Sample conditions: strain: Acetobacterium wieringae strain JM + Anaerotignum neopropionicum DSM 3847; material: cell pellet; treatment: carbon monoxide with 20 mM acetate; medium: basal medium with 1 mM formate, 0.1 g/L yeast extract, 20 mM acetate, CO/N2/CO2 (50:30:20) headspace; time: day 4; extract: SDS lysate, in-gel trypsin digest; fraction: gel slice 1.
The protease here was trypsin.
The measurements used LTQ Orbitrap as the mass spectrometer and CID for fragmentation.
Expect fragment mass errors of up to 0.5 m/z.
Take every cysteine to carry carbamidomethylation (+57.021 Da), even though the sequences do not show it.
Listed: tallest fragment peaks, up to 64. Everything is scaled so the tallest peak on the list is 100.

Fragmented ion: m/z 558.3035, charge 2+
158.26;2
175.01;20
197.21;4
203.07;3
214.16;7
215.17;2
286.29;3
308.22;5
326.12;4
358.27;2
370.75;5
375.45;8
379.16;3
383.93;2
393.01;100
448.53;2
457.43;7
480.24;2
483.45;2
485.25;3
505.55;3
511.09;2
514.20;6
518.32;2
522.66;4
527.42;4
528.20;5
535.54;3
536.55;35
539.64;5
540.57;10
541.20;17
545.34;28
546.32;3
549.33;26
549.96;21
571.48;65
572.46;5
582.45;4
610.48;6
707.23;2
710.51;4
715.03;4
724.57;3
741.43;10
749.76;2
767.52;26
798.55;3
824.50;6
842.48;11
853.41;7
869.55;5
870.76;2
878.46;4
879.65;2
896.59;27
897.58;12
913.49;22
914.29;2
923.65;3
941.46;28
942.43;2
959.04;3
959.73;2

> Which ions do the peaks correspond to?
{"375.45": "y3 +TVR", "571.48": "y5 +PV", "393.01": "y7++ +GR", "913.49": "y8 +E", "203.07": "b2 +AM", "545.34": "b5 +EGR", "741.43": "b7 +PV", "842.48": "b8 +T", "941.46": "b9 +V", "358.27": "y3-NH3", "710.51": "y6-NH3", "767.52": "y7-NH3", "896.59": "y8-NH3", "527.42": "b5-H2O", "528.20": "b5-NH3", "824.50": "b8-H2O", "923.65": "b9-H2O", "175.01": "y1 or a2", "549.33": "prec-H2O++", "546.32": "b5 13C", "572.46": "y5 13C", "897.58": "y8-NH3 13C", "914.29": "y8 13C", "942.43": "b9 13C"}

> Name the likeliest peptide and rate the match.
{"AMEGRPVTVR": 0.99}

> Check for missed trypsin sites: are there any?
No missed cleavages.

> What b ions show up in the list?
b2, b5, b7, b8 and b9.

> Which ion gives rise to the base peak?
m/z 393.01 is labelled y7++, which refers to the last 7 residues (GRPVTVR), charge 2+.